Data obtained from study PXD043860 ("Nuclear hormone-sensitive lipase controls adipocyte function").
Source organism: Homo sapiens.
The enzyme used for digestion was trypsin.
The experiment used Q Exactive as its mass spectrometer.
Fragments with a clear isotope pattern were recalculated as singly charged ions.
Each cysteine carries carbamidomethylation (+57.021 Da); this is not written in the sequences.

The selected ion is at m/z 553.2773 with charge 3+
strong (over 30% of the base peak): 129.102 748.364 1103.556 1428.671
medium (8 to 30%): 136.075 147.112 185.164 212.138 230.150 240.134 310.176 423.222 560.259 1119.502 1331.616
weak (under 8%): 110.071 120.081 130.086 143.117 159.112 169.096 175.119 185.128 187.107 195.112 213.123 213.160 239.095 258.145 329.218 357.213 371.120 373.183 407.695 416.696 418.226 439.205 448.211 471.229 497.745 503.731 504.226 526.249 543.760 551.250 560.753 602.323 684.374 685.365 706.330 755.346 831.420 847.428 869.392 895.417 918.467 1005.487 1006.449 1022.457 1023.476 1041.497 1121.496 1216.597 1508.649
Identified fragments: 129.10 y1-18, 1428.67 y13, 1331.62 y12, 147.11 y1, 230.15 b2, 423.22 int. PPLD, 310.18 y2, 212.14 b2-18, 136.08 immonium Y, 1216.60 b12-17, 1006.45 y9, 110.07 immonium H, 869.39 y8, 130.09 y1-17, 1121.50 y10, 213.12 b2-17, 706.33 y13-17^2+, 755.35 y7, 503.73 y9^2+, 526.25 y4
Best candidate: TKPPLDHNASATDYK, probability 99%
Modifications: none | Backbone bonds with an ion: 9 of 14 | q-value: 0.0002 | Protein: Supervillin (SVIL, O95425) | Protein positions: 896-910 | Protein's organism: Homo sapiens | Neutral mass: 1656.810 Da | Stretches of unproven order: T1-K2, P4-L5, A9-A11, T12-D13